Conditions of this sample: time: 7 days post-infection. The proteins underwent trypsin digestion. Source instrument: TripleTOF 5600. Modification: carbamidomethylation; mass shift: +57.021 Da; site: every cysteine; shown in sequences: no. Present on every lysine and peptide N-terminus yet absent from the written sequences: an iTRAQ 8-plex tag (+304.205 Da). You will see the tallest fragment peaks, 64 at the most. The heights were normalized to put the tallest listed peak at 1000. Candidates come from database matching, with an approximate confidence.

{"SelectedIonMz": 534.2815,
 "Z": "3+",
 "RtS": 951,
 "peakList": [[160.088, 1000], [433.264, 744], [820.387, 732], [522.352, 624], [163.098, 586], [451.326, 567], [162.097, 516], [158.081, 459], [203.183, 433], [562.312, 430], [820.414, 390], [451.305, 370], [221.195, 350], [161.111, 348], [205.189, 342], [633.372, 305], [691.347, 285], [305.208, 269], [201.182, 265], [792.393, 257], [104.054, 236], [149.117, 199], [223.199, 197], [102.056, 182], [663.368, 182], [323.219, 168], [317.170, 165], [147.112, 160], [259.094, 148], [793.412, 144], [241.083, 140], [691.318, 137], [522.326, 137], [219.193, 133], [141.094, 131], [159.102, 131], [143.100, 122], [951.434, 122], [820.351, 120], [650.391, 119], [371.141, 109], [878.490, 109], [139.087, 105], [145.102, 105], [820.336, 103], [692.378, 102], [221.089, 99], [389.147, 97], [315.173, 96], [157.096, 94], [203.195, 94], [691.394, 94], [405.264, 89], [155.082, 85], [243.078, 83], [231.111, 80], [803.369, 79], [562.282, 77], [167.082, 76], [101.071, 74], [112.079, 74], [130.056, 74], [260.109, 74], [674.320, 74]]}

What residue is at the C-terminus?
Lysine (K)

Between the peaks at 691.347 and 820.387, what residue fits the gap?
The gap amounts to 129.040; the matching residue is glutamate (E) at residue mass 129.043.

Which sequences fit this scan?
{"QEEEMQAK": "99%"}

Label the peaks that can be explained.
101.071 (immonium Q); 102.056 (immonium E); 104.054 (immonium M); 389.147 (int. EMQ); 433.264 (b1); 451.326 (y1); 522.352 (y2); 562.312 (b2); 633.372 (y3-NH3); 663.368 (a3); 674.320 (b3-NH3); 691.347 (b3); 803.369 (b4-NH3); 820.387 (b4); 951.434 (b5)

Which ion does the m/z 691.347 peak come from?
The peak at m/z 691.347 belongs to b3, i.e. the first 3 residues (QEE), charge 1+.

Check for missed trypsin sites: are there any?
No missed sites.

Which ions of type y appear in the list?
y1 and y2.

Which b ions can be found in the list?
b1, b2, b3, b4 and b5.